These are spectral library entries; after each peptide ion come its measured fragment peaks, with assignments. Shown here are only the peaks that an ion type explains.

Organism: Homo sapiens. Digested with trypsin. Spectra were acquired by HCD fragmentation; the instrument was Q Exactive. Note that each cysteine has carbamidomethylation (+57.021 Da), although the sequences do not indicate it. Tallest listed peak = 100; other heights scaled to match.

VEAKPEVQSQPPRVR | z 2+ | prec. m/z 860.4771
157.108 <5%> y1-H2O
175.119 <95%> y1
229.118 <19%> b2
300.154 <17%> b3
533.807 <6%> y9++
607.365 <18%> y5-NH3
624.393 <31%> y5
638.342 <9%> y11-NH3++
646.855 <60%> y11++
654.345 <14%> b6
710.902 <26%> y12++
737.906 <12%> y13-NH3++
746.421 <96%> y13++
810.938 <9%> y14++
811.441 <12%> y14++ iso1
839.473 <21%> y7
851.468 <23%> p-H2O++
851.965 <100%> p-NH3++
967.537 <16%> y8
1066.606 <17%> y9
1096.559 <15%> b10
1274.691 <5%> y11-H2O
1275.677 <66%> y11-NH3
1292.705 <74%> y11
1545.838 <23%> b14
Conf.: 99%

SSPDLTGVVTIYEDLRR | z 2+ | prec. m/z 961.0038
175.119 <22%> y1
213.087 <20%> PD internal
326.170 <10%> PDL internal
387.150 <6%> b4
427.218 <6%> PDLT internal
444.303 <28%> y3
472.239 <3%> a5
482.224 <3%> b5-H2O
484.239 <3%> PDLTG internal
500.234 <4%> b5
559.330 <8%> y4
582.819 <4%> y9++
601.278 <3%> b6
640.290 <4%> b7-H2O
660.866 <9%> y11++
711.391 <10%> y12++
739.359 <5%> b8-H2O
757.370 <8%> b8
758.924 <4%> y13-H2O++
767.930 <100%> y13++
834.408 <9%> y6-NH3
851.435 <7%> y6
856.443 <5%> b9
865.459 <7%> y15-NH3++
873.970 <54%> y15++
917.490 <5%> y16++
947.487 <7%> y7-NH3
951.997 <31%> p-H2O++
1047.557 <4%> y8-H2O
1048.541 <14%> y8-NH3
1065.566 <10%> y8
1146.619 <8%> y9-H2O
1147.610 <16%> y9-NH3
1164.632 <15%> y9
1246.679 <3%> y10-NH3
1302.718 <5%> y11-H2O
1303.703 <13%> y11-NH3
1320.726 <10%> y11
1403.761 <4%> y12-H2O
1404.744 <11%> y12-NH3
1421.772 <8%> y12
1746.888 <8%> b16
Conf.: 99%

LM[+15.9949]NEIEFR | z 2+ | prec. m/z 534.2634
102.055 <2%> E immonium
104.053 <2%> M immonium
120.081 <4%> F immonium
158.092 <4%> y1-NH3
175.119 <15%> y1
197.128 <12%> b2-CH4SO
215.139 <3%> EI-CO internal
243.133 <2%> EI internal
244.091 <2%> NE internal
261.126 <13%> b2
262.085 <4%> M[+15.9949]N internal
305.161 <3%> y2-NH3
311.170 <3%> b3-CH4SO
322.187 <24%> y2
357.176 <2%> NEI internal
375.169 <4%> b3
391.127 <3%> M[+15.9949]NE internal
433.219 <2%> y3-H2O
445.721 <4%> y7-CH4SO++
451.230 <16%> y3
469.208 <4%> y7-NH3++
476.216 <2%> a4
477.720 <4%> y7++
502.263 <16%> p-CH4SO++
504.211 <4%> b4
564.313 <25%> y4
675.344 <3%> y5-H2O
693.355 <15%> y5
789.390 <2%> y6-H2O
790.371 <10%> y6-NH3
807.397 <100%> y6
890.435 <13%> y7-CH4SO
937.408 <3%> y7-NH3
954.432 <11%> y7
Conf.: 99%